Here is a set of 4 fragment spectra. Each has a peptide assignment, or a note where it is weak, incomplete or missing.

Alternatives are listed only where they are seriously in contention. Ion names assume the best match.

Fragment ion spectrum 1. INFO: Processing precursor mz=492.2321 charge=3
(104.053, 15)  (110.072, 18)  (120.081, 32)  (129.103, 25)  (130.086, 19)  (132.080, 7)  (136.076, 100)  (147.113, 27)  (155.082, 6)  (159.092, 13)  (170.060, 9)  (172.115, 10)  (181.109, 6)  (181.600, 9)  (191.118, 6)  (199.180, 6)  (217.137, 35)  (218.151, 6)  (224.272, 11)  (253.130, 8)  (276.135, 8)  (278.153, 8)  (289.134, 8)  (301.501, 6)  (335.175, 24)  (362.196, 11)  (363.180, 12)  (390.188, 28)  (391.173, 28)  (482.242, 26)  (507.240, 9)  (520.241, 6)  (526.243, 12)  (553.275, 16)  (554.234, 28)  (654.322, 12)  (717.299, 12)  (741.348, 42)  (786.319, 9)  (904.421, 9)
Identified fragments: 104.053: Imm-M, 110.072: Imm-H, 120.081: Imm-F, 129.103: y1-H2O, 130.086: y1-NH3, 136.076: Imm-Y, 147.113: y1, 253.130: b3-H2O, 276.135: internal-AFG, 278.153: y2, 335.175: y3, 390.188: b4-H2O, 391.173: b4-NH3, 482.242: y4, 553.275: y5, 554.234: b5-NH3, 654.322: y6, 717.299: b6-NH3, 741.348: y7, 904.421: y8
Putative IDs:
1. QAAHYYSTAFGMK (very strong, 99%)
Modifications: none
Bonds covered: 8 of 12
Taxon: Streptomyces peucetius

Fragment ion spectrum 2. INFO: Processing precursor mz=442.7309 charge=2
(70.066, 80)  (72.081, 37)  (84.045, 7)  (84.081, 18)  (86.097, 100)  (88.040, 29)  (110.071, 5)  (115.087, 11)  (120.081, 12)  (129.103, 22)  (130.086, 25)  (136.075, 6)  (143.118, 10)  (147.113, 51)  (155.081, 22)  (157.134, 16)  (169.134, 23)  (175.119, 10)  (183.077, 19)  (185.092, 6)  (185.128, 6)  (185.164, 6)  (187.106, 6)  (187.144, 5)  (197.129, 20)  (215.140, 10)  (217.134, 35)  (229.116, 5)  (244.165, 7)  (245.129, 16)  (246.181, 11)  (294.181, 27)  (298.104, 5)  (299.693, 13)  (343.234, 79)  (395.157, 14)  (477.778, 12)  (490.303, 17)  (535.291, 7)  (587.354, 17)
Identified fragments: 70.066: Imm-P, 72.081: Imm-V, 84.045: a1, 84.081: Imm-K-NH3, 88.040: Imm-D, 120.081: Imm-F, 129.103: y1-H2O, 130.086: y1-NH3, 147.113: y1, 155.081: a2, 169.134: internal-PV-CO, 183.077: b2, 197.129: internal-PV, 217.134: internal-PF-CO, 245.129: internal-PF, 246.181: y2, 294.181: y5(2+), 298.104: b3, 343.234: y3, 395.157: b4, 490.303: y4, 587.354: y5
Putative IDs:
1. (pyro)-QADPFPVK (very strong, 99%)
Modifications: cyclisation to pyroglutamate on the N-terminus
Bonds covered: 6 of 7
Taxon: Streptomyces peucetius

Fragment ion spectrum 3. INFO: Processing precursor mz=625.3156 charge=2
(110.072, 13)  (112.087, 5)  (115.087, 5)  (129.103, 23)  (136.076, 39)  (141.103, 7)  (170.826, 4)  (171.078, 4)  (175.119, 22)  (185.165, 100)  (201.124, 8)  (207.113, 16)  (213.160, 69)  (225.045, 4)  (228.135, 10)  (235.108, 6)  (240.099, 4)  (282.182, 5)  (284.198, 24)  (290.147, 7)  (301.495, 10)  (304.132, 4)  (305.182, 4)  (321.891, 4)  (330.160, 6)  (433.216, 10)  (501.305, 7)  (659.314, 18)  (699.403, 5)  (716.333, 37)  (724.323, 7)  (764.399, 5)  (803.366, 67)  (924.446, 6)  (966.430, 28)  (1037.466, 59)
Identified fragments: 112.087: Imm-R-NH3, 136.076: Imm-Y, 175.119: y1, 185.165: a2, 207.113: internal-AY-CO, 213.160: b2, 235.108: internal-AY, 284.198: b3, 330.160: y6(2+), 433.216: y4, 659.314: y6, 716.333: y7, 803.366: y8, 966.430: y9, 1037.466: y10
Putative IDs:
1. LVAYSGPENGSR (very strong, 99%)
Modifications: none
Bonds covered: 7 of 11
Taxon: Streptomyces peucetius

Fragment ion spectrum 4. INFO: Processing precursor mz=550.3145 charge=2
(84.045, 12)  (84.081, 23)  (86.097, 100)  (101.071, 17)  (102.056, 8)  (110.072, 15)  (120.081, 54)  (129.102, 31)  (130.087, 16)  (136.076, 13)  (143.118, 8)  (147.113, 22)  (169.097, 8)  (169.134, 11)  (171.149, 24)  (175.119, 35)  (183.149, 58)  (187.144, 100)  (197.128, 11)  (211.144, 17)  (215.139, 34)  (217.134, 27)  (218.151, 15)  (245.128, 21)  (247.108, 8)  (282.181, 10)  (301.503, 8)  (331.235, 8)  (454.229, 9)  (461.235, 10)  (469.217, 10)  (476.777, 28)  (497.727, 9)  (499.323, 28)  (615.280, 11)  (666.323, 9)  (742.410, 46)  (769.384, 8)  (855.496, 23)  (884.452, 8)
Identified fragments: 84.045: Imm-E-H2O, 84.081: Imm-K-NH3, 86.097: Imm-L/I, 102.056: Imm-E, 120.081: Imm-F, 129.102: y1-H2O, 130.087: y1-NH3, 147.113: y1, 169.097: internal-PA, 183.149: internal-PI-CO, 211.144: internal-PI, 217.134: a2, 218.151: y2, 245.128: b2, 282.181: internal-PAI, 331.235: y3, 454.229: internal-PINE, 476.777: y9(2+), 499.323: y5, 742.410: y7, 769.384: b7, 855.496: y8
Putative IDs:
1. FPINEPAIAK (weak, 50%)
2. FPINEPALAK (weak, 50%)
The sequence fits with Ile and with Leu.

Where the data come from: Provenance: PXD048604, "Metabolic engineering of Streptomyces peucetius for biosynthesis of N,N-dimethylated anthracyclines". The sample was obtained from Streptomyces peucetius subsp. caesius. Proteolysis was carried out with trypsin. Spectra were recorded on Q Exactive HF using HCD fragmentation.